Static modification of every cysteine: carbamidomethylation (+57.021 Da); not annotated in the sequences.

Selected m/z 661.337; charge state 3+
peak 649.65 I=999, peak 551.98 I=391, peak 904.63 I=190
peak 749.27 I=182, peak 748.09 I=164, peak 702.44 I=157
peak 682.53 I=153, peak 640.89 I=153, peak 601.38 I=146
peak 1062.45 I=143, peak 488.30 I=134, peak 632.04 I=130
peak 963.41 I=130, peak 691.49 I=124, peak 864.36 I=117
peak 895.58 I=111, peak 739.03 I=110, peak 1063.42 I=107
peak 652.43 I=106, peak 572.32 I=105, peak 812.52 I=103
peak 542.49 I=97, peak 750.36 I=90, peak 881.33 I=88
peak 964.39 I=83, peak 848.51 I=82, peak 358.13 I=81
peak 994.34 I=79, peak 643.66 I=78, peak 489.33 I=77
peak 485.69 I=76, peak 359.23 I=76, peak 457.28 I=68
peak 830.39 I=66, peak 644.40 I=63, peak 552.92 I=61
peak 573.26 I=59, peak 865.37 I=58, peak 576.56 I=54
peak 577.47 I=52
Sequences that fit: {"GNAGSHDLELGTQTLEALR": "99%"}
Modified residues: none | Elemental formula: C82H136N26O31 | Protein: Phosphoribulokinase/uridine kinase domain-containing protein (KP509_07G068000, A0A8T2UFX7) | Residues: 236-254 | Taxon: Ceratopteris richardii | Precursor neutral mass: 1980.989 Da | Residues whose order the peaks leave open: N2-E9, G11-T12, E16-L18
Peaks accounted for: 485.69 y9-H2O²⁺; 488.30 y4; 542.49 y10-H2O²⁺; 601.38 y5; 632.04 b13-H2O²⁺; 640.89 b13²⁺; 682.53 b14-H2O²⁺; 691.49 b14²⁺; 702.44 y6; 739.03 b15-H2O²⁺; 748.09 b15²⁺; 812.52 b16²⁺ or y7-H2O; 830.39 y7; 881.33 b9; 895.58 b18-H2O²⁺; 904.63 b18²⁺; 963.41 y18²⁺; 994.34 b10

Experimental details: Sample source (organism): Ceratopteris richardii. Recorded for this sample: run type: fraction series; material: frond extract; extract: native extract, size exclusion chromatography. The digest was prepared with trypsin. The instrument was Orbitrap Fusion. Low-resolution MS/MS; allow 0.5 m/z on fragment masses.